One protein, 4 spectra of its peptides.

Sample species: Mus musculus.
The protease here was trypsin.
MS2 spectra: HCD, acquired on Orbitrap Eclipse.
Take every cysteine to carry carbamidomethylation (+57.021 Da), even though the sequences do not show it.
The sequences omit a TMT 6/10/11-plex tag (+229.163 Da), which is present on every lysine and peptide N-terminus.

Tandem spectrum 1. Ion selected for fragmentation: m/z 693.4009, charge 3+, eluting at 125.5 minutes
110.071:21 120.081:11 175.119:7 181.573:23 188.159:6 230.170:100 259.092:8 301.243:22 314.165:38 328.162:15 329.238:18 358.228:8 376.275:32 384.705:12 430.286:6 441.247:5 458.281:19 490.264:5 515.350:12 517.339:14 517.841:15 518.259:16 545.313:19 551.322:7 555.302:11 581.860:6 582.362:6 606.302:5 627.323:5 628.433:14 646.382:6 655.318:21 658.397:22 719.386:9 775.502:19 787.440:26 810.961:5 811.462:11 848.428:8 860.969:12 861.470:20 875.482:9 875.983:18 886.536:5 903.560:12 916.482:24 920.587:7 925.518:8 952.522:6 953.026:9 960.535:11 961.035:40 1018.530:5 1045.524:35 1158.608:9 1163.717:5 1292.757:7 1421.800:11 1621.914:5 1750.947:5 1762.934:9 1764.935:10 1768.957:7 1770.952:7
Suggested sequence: VESLEEEIQFLRK
Assignment confidence: 99%
Identified fragments:
ion	m/z
y1	376.275
y5	920.587
y6(2+)	517.339
y7(2+)	581.860
y8(2+)	646.382
y11(2+)	810.961
y12(2+)	875.482
b1	329.238
b2	458.281
b3	545.313
b4	658.397
b5	787.440
b6	916.482
b7	1045.524
b8	1158.608
y2-NH3	515.350
y3-NH3	628.433
y4-NH3	775.502
y5-NH3	903.560
a1	301.243
a2	430.286
internal EIQF	518.259
immonium F	120.081
tag ion	230.170
y6(2+) M+1	517.841
y7(2+) M+1	582.362
y12(2+) M+1	875.983

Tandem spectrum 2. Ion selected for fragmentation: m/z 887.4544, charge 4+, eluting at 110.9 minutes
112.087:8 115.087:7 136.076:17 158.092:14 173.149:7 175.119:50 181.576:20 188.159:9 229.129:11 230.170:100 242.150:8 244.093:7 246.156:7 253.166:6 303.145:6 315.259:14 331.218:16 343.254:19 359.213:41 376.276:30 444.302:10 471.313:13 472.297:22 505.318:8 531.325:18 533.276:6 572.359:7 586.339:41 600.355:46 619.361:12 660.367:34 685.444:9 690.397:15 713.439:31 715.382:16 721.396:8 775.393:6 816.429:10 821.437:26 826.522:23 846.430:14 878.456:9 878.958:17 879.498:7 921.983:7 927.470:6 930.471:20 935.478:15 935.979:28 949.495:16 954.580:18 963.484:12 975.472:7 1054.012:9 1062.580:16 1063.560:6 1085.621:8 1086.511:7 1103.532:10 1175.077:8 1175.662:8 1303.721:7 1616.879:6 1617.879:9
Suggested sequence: LQDETNLRLEAENNLAAYRQEADEATLAR
Assignment confidence: 99%
Identified fragments:
ion	m/z
y1	175.119
y2	246.156
y5	531.325
y6	660.367
y7	775.393
y8	846.430
y9	975.472
y10	1103.532
b1	343.254
b2	471.313
b3	586.339
b4	715.382
b5	816.429
b6	930.471
b10(2+)	721.396
b12(2+)	821.437
b13(2+)	878.456
b14(2+)	935.478
y1-NH3	158.092
y2-NH3	229.129
y10-NH3	1086.511
a1	315.259
immonium R-NH3	112.087
immonium Y	136.076
tag ion	230.170
b13(2+) M+1	878.958
b14(2+) M+1	935.979
Apparently also in the isolation window: EIQLLQMANEK (2+), giving y1 376.276, b2 472.297, y2 505.318, b3 600.355, y3 619.361, y4 690.397, b4 713.439, b5 826.522, y6 949.495, b6 954.580, y7 1062.580, b7 1085.621, y8 1175.662, y9 1303.721

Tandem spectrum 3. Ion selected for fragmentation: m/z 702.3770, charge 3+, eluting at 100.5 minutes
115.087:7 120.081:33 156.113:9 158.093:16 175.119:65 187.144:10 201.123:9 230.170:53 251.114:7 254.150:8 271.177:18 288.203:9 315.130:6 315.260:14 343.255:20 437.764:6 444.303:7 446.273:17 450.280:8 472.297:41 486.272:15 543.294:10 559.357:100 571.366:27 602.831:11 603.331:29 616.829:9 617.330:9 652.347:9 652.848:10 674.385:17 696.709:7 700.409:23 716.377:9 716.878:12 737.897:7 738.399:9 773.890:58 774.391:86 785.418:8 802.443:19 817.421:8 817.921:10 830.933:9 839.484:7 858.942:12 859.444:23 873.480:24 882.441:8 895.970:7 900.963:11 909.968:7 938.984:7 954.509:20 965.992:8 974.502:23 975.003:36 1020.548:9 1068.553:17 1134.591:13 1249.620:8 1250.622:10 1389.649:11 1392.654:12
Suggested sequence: LEVERDNFAQDLGTLR
Assignment confidence: 99%
Identified fragments:
ion	m/z
y1	175.119
y2	288.203
y4	446.273
y5	559.357
y6	674.385
y7	802.443
y8	873.480
y9	1020.548
y10	1134.591
y11	1249.620
y14(2+)	817.421
b1	343.255
b2	472.297
b3	571.366
b4	700.409
b6(2+)	486.272
b7(2+)	543.294
b8(2+)	616.829
b9(2+)	652.347
b10(2+)	716.377
b11(2+)	773.890
b13(2+)	858.942
y1-NH3	158.093
y2-NH3	271.177
y7-NH3	785.418
b5-NH3	839.484
b6-NH3	954.509
b7-NH3	1068.553
a1	315.260
a2	444.303
prec-NH3(3+)	696.709
internal AQD	315.130
immonium F	120.081
tag ion	230.170
b8(2+) M+1	617.330
b9(2+) M+1	652.848
b10(2+) M+1	716.878
b11(2+) M+1	774.391
y14(2+) M+1	817.921
b13(2+) M+1	859.444
y11 M+1	1250.622

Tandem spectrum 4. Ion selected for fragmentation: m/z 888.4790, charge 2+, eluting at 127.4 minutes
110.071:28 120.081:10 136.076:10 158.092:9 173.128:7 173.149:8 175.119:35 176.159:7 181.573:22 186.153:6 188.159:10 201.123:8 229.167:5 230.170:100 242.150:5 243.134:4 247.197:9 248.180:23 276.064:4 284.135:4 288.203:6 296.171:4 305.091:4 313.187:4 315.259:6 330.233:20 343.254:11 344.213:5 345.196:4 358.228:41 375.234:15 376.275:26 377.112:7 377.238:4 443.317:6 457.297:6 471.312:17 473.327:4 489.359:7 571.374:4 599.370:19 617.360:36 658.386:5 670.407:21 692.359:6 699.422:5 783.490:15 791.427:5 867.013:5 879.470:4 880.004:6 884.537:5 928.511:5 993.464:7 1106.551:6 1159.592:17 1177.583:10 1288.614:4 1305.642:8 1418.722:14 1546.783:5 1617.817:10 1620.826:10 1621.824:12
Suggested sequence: QLQALTCDLESLR
Assignment confidence: 99%
Identified fragments:
ion	m/z
y1	175.119
y2	288.203
y3	375.234
y5	617.360
y8	993.464
y9	1106.551
y10	1177.583
y11	1305.642
y12	1418.722
b1	358.228
b2	471.312
b3	599.370
b4	670.407
b5	783.490
b6	884.537
b8	1159.592
y1-NH3	158.092
y11-NH3	1288.614
a1	330.233
a2	443.317
a3	571.374
prec-H2O(2+)	879.470
internal SL-CO	173.128
internal SL	201.123
internal LQ	242.150
internal LE	243.134
internal CD	276.064
internal LQA	313.187
internal TCD	377.112
tag ion	230.170

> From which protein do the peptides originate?
Glial fibrillary acidic protein (Gfap, P03995).

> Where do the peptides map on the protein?
LEVERDNFAQDLGTLR (134-149), LQDETNLRLEAENNLAAYRQEADEATLAR (152-180), VESLEEEIQFLRK (187-199), QLQALTCDLESLR (285-297).

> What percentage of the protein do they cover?
The peptides include 71 of the 430 residues of the protein (17%).